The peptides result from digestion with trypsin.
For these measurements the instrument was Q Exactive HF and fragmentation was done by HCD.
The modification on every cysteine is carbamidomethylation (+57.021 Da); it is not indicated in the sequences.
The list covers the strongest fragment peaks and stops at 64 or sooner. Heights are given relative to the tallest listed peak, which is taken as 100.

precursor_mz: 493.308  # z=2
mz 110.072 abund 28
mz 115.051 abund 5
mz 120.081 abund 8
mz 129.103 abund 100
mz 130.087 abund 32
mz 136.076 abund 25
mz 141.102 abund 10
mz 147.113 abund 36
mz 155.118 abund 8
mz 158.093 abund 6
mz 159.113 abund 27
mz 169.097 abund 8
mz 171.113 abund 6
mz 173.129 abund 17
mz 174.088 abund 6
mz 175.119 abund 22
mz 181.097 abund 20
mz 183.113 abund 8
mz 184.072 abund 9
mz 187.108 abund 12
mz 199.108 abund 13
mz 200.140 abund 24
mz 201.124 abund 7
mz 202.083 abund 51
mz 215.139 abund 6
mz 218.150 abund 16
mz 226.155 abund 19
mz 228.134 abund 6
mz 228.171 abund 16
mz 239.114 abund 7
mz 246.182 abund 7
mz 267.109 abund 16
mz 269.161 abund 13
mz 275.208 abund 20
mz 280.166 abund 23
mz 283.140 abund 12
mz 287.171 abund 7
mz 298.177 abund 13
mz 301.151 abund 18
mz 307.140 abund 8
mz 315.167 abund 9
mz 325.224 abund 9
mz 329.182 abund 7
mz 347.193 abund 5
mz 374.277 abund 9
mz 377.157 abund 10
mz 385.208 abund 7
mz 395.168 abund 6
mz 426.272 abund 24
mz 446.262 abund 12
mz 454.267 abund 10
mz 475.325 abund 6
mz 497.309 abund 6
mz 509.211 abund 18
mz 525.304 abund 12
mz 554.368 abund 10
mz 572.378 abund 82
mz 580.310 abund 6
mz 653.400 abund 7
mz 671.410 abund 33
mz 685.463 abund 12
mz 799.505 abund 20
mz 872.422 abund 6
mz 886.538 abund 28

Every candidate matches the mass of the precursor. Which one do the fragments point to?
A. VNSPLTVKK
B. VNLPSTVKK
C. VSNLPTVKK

C

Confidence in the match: firm
Fragment matches: 129.103: y1-H2O | 130.087: y1-NH3 | 147.113: y1 | 159.113: a2 | 169.097: b2-H2O | 187.108: b2 | 275.208: y2 | 280.166: internal PTV-H2O | 283.140: b3-H2O | 298.177: internal PTV | 301.151: b3 | 315.167: internal SNL | 374.277: y3 | 426.272: internal PTVK | 475.325: y4 | 554.368: y5-H2O | 572.378: y5 | 685.463: y6 | 799.505: y7 | 886.538: y8